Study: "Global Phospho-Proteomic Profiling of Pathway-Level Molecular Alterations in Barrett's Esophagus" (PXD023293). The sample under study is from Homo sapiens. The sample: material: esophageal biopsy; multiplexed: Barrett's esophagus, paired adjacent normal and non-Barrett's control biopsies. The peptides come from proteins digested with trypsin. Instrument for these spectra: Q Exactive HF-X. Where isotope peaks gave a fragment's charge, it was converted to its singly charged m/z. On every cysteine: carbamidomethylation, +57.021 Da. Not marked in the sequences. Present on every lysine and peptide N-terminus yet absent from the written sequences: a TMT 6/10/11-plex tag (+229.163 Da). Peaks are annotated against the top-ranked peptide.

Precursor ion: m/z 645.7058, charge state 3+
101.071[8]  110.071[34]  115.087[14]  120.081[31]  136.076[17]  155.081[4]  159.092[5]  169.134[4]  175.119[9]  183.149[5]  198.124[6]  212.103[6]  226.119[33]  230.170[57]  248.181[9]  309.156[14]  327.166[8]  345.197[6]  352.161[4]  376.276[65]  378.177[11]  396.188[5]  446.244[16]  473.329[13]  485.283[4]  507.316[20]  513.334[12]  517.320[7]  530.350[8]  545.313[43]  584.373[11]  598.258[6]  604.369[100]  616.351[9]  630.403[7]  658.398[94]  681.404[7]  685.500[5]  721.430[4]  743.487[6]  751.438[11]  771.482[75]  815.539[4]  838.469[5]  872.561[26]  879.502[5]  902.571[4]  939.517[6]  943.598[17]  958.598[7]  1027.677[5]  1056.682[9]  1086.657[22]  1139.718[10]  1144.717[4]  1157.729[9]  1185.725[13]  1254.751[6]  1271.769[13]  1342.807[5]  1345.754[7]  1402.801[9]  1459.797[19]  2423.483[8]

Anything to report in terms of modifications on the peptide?
No, nothing to report.

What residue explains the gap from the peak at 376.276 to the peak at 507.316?
A difference of 131.040 is observed; it matches methionine (M), residue mass 131.040.

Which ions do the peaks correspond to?
376.28 (y1 +K), 507.32 (y2 +M), 604.37 (y3 +P), 751.44 (y4 +F), 838.47 (y5 +S), 939.52 (y6 +T), 345.20 (b1 +D), 446.24 (b2 +T), 545.31 (b3 +V), 658.40 (b4 +L), 771.48 (b5 +L), 517.32 (a3), 630.40 (a4), 743.49 (a5), 198.12 (PQ-CO internal), 226.12 (PQ internal), 309.16 (PQT-H2O internal), 327.17 (PQT internal), 101.07 (immonium Q), 120.08 (immonium F), 230.17 (whole tag)

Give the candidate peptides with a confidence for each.
DTVLLPQTSFPMK
Estimated probability: 99%

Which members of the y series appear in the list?
y1, y2, y3, y4, y5 and y6.

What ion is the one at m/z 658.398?
m/z 658.398 corresponds to b4, i.e. the first 4 residues (DTVL), charge 1+.

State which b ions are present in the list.
b1, b2, b3, b4 and b5.